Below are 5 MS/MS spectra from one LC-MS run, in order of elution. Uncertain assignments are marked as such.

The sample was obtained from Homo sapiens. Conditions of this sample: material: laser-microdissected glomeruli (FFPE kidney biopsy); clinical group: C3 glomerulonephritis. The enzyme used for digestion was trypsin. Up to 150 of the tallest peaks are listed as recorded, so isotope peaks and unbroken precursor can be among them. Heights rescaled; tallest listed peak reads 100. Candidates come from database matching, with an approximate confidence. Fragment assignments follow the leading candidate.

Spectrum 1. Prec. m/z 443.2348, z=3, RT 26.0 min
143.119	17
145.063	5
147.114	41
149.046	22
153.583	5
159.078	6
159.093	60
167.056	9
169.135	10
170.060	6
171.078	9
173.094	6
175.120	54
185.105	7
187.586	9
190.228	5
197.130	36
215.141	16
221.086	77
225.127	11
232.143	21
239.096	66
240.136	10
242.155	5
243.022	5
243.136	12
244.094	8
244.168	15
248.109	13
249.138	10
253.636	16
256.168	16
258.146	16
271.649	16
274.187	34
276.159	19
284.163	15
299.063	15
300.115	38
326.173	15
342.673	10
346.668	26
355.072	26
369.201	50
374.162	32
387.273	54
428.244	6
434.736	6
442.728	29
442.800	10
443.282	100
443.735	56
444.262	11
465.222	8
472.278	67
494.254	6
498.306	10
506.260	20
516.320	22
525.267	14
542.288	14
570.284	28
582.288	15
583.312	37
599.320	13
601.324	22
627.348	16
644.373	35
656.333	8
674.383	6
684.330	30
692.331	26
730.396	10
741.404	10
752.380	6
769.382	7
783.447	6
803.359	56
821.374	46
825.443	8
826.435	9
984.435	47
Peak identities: 175.120 is y1 +R, 274.187 is y2 +V, 387.273 is y3 +I, 516.320 is y4 +E, 644.373 is y5 +Q, 374.162 is b2 +(+57.02)-C(+57.02)R, 187.586 is b2++, 570.284 is b4 +PV, 684.330 is b5 +N, 342.673 is b5++, 498.306 is y4-H2O, 627.348 is y5-NH3, 741.404 is y6-NH3, 542.288 is a4, 656.333 is a5
Proposed sequence: (+57.02)-C(+57.02)RPVNQEIVR
Certainty: more likely than not, 70%
Other contenders: something else - less likely, 30%

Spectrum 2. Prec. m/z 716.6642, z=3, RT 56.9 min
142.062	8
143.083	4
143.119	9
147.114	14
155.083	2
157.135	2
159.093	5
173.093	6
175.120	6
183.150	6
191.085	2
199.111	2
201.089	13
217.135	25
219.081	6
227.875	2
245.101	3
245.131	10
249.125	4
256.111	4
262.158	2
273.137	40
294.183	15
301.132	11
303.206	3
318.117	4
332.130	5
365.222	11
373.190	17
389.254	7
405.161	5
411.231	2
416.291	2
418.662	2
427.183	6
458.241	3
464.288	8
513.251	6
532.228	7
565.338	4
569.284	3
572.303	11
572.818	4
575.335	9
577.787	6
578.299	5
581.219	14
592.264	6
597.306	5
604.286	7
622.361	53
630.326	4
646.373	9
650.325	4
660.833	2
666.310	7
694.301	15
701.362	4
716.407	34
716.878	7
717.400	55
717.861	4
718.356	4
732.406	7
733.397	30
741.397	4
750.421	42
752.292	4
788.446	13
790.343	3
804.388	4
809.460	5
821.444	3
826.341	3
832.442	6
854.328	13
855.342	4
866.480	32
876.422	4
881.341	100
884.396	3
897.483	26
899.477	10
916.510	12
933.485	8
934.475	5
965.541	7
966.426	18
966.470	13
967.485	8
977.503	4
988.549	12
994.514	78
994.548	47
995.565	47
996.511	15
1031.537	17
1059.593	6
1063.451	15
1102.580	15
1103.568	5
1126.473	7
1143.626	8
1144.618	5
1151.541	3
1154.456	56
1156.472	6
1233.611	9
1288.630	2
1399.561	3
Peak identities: 147.114 is y1 +K, 294.183 is y2 +F, 365.222 is y3 +A, 464.288 is y4 +V, 565.338 is y5 +T, 622.361 is y6 +G, 750.421 is y7 +Q, 897.483 is y8 +F, 994.548 is y9 +P, 577.787 is y10++ +C(+57.02), 301.132 is b2 +(+57.02)-GW, 592.264 is b5 +GPH, 752.292 is b6 +C(+57.02), 881.341 is b7 +E, 1154.456 is b9 +IC(+57.02), 732.406 is y7-H2O, 733.397 is y7-NH3, 977.503 is y9-NH3, 569.284 is y10-NH3++, 273.137 is a2, 155.083 is GP internal, 217.135 is PF-CO internal, 245.131 is PF internal, 373.190 is PFQ internal, 405.161 is C(+57.02)PF internal, 630.326 is PFQGTV internal, 159.093 is Imm-W
Proposed sequence: (+57.02)-GWGPHC(+57.02)EIC(+57.02)PFQGTVAFK
Certainty: more likely than not, 75%
Other contenders: something else - less likely, 25%

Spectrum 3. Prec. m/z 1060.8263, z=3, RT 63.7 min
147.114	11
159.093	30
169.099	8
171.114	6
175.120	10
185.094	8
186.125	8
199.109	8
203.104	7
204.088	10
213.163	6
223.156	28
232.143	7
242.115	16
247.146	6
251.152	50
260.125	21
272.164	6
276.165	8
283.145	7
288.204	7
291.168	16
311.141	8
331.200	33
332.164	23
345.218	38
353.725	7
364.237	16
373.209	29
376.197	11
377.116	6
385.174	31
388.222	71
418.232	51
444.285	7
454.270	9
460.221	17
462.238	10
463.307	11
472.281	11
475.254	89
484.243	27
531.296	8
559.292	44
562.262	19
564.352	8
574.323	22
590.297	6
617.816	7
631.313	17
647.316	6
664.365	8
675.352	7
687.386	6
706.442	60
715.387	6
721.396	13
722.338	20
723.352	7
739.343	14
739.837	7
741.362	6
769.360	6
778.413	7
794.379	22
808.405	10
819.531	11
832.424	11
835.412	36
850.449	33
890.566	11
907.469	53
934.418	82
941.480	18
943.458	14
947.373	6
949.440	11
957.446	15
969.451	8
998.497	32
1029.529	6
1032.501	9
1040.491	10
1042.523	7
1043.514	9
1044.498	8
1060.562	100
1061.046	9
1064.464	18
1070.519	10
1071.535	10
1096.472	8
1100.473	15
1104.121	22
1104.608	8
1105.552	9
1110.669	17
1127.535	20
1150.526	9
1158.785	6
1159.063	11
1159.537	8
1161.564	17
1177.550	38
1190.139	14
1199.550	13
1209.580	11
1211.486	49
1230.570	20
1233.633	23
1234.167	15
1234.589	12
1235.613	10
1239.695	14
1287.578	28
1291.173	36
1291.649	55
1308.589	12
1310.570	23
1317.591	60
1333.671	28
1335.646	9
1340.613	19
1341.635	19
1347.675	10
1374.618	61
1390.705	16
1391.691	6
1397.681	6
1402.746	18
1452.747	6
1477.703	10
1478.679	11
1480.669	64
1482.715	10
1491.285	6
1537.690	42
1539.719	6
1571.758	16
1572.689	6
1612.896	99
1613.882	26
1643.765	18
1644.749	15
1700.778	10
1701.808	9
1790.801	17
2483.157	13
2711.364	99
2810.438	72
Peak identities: no assignments
Proposed sequence: no reliable match

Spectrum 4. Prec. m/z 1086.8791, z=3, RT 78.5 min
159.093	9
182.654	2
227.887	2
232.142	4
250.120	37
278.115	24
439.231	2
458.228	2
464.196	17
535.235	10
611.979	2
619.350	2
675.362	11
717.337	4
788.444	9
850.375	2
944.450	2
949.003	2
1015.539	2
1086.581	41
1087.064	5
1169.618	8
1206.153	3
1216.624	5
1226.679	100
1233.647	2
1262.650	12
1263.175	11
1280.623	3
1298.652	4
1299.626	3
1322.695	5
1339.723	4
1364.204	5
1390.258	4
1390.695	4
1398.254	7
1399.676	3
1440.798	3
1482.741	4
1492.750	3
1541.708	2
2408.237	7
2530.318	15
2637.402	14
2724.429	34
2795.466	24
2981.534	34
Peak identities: 232.142 is y2 +GR, 675.362 is y6, 788.444 is y7 +I, 1226.679 is y11, 1440.798 is y13 +TI, 1169.618 is y21++, 1262.650 is y23++ +DA, 2637.402 is y24 +L, 2724.429 is y25 +S, 2795.466 is y26 +A, 1398.254 is y26++, 2981.534 is y27 +W, 278.115 is b2 +(+57.02)-GY, 464.196 is b3 +W, 535.235 is b4 +A, 850.375 is b7 +SLD, 1482.741 is y27-NH3++, 717.337 is b6-H2O, 250.120 is a2, 439.231 is IPNN internal, 159.093 is Imm-W
Proposed sequence: (+57.02)-GYWASLDASTQTTHELTIPNNLIGC(+57.02)IIGR
Certainty: about even, 40%
Other contenders: something else - about even, 60%

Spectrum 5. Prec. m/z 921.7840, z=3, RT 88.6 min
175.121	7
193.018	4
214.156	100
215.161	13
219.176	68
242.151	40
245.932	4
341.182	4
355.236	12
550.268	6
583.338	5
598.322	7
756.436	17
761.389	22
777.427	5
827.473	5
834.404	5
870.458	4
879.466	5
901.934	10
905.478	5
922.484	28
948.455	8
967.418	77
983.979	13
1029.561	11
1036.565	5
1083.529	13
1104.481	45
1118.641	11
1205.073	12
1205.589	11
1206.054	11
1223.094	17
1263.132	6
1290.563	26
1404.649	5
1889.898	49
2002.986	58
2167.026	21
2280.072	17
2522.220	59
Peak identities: 175.121 is y1 +R, 967.418 is y7, 1104.481 is y8 +H, 1290.563 is y9 +W, 901.934 is y14++, 1889.898 is y15 +S, 2002.986 is y16 +I, 1083.529 is y17++ +Y, 2280.072 is y18 +N, 1205.073 is y19++ +E, 2522.220 is y20 +L, 242.151 is b2 +(+57.02)-AI, 355.236 is b3 +L, 598.322 is b5 +EN, 761.389 is b6 +Y, 214.156 is a2, 215.161 is a2 isotope
Proposed sequence: (+57.02)-AILENYISALNTLWHPEC(+57.02)FVC(+57.02)R
Certainty: about even, 60%
Other contenders: something else - about even, 40%